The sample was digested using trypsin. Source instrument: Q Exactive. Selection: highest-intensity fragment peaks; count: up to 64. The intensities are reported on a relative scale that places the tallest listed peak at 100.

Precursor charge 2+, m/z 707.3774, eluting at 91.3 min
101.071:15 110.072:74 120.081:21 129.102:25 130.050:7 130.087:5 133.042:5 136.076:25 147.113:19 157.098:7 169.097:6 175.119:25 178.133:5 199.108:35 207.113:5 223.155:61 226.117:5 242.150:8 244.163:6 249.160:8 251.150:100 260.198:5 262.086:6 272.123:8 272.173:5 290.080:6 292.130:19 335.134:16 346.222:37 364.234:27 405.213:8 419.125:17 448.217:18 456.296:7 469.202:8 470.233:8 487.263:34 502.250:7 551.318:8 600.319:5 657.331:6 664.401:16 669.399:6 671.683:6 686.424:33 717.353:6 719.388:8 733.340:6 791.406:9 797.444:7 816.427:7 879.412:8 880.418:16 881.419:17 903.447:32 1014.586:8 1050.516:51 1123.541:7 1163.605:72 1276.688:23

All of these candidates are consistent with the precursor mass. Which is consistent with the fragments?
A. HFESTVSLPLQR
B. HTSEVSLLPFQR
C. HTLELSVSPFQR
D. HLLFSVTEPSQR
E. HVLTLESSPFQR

HLLFSVTEPSQR, candidate D.

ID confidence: very strong
Labelled peaks: 251.150 b_2 | 110.072 imm. H | 1163.605 y_10 | 223.155 a_2 | 1050.516 y_9 | 346.222 b_3-18 | 487.263 y_4 | 903.447 y_8 | 364.234 b_3 | 175.119 y_1 | 1276.688 y_11 | 120.081 imm. F | 101.071 imm. Q | 470.233 y_4-17 | 816.427 y_7 | 717.353 y_6